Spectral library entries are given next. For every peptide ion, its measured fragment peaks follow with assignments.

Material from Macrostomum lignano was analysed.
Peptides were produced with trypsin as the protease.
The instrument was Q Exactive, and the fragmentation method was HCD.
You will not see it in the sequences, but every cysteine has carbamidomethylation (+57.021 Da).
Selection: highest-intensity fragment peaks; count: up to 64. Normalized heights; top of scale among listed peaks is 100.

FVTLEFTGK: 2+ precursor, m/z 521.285
<pre>
103.449 = 2
120.081 = 100 [imm. F]
129.102 = 16 [y(1)-H2O]
147.113 = 4 [y(1)]
187.144 = 14 [internal TL-CO]
204.134 = 4 [y(2)]
215.139 = 12 [internal TL]
219.150 = 52 [a(2)]
226.118 = 12
233.165 = 18
243.134 = 5 [internal LE]
244.129 = 8
247.144 = 9 [b(2)]
261.156 = 48
303.371 = 6
305.182 = 14 [y(3)]
344.182 = 4 [internal TLE]
408.224 = 11
452.250 = 9 [y(4)]
581.294 = 9 [y(5)]
694.380 = 3 [y(6)]
750.458 = 7
795.427 = 16 [y(7)]
</pre>
Estimated confidence: very high, 99%